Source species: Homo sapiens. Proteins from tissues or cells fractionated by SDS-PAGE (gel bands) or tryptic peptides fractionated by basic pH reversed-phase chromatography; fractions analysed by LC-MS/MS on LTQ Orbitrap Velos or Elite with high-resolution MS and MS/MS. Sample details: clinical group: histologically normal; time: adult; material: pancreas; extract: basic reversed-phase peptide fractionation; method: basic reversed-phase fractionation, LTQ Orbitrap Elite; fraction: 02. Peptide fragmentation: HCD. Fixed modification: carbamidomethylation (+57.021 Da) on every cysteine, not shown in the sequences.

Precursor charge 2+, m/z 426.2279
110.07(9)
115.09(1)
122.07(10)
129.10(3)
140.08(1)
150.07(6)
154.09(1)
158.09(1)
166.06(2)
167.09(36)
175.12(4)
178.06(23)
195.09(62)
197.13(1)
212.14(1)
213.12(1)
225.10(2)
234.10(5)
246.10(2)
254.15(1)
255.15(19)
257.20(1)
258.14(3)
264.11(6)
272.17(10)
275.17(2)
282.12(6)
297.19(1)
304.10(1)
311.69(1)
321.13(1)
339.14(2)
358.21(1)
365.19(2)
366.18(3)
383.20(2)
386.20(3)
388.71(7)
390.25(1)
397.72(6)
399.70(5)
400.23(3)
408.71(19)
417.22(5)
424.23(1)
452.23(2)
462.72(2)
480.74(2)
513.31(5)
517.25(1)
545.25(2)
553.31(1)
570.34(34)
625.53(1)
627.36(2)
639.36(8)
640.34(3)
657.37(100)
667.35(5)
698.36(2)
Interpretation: GHSGLQPR (prob. 0.99)
Modified residues: none | Theoretical neutral mass: 850.4409 Da | Mass error: +0.3 ppm | Explained intensity: 75% | Bond coverage: 7 of 7
Fragment annotation:
110.07	immonium H
158.09	y1-NH3
167.09	a2
175.12	y1
195.09	b2
225.10	internal HS
255.15	y2-NH3
258.14	internal SGL
264.11	b3-H2O
272.17	y2
282.12	b3
321.13	b4-H2O
339.14	b4
383.20	y3-NH3
386.20	internal SGLQ
388.71	y7-H2O++
397.72	y7++
400.23	y3
417.22	p-H2O++
424.23	a5
452.23	b5
513.31	y4
553.31	y5-NH3
570.34	y5
639.36	y6-H2O
640.34	y6-NH3
657.37	y6